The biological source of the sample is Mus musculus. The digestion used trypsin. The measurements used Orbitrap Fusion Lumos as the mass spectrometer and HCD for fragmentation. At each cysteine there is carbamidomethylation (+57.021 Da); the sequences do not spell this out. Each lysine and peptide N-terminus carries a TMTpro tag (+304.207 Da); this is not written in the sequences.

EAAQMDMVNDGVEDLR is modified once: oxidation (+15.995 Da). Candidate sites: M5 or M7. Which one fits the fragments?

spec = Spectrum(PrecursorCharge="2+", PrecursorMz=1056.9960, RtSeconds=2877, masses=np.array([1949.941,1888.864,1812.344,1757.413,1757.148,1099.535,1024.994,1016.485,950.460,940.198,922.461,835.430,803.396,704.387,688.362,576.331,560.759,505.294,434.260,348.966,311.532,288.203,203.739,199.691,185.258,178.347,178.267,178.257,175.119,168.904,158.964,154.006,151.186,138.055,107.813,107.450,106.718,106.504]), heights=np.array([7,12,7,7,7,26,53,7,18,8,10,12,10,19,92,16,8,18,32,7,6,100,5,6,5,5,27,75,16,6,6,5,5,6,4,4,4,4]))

The modification is placed on M7, which gives EAAQMDM(ox)VNDGVEDLR. b(5) at 835.430 and b(6) at 950.460: consistent with M7, not with M5.

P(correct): 0.99
Assignments: 175.119: y(1) | 288.203: y(2) | 434.260: b(1) | 505.294: b(2) | 576.331: b(3) | 688.362: y(6) | 704.387: b(4) | 803.396: y(7) | 835.430: b(5) | 922.461: a(6) | 950.460: b(6) | 1024.994: precursor-CH4SO 2+ | 1099.535: y(10)-CH4SO